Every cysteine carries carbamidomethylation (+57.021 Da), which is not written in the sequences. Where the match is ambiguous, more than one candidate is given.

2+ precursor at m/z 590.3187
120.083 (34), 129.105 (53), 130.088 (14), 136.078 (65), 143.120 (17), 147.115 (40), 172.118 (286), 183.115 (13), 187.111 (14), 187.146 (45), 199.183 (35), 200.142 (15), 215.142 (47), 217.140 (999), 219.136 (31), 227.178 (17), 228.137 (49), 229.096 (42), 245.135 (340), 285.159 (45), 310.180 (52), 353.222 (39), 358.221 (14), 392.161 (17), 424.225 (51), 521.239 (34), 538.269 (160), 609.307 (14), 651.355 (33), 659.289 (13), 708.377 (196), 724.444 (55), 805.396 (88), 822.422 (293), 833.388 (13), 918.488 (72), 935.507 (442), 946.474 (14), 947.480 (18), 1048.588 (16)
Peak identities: 147.12 is y1, 310.18 is y2, 424.23 is y3, 538.27 is y4, 651.36 is y5, 708.38 is y6, 822.42 is y7, 935.51 is y8, 1048.59 is y9, 245.14 is b2, 358.22 is b3, 129.11 is y1-H2O, 130.09 is y1-NH3, 521.24 is y4-NH3, 805.40 is y7-NH3, 918.49 is y8-NH3, 217.14 is a2, 199.18 is int(IL-CO), 200.14 is int(LN-CO), 227.18 is int(IL), 228.14 is int(LN), 229.10 is int(NN), 285.16 is int(LNG), 392.16 is int(NNY), 136.08 is Y immonium
Matches:
1. MILNGINNYK - 99%
Modifications: none
Precursor error: +9.4 ppm
Backbone bonds with an ion: 9 of 9
From protein: Interleukin-2 (IL2, P60568)
Residues: 43-52
Species: Homo sapiens
Order taken from the database: none

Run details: Origin (species): Homo sapiens. Fragmentation: HCD.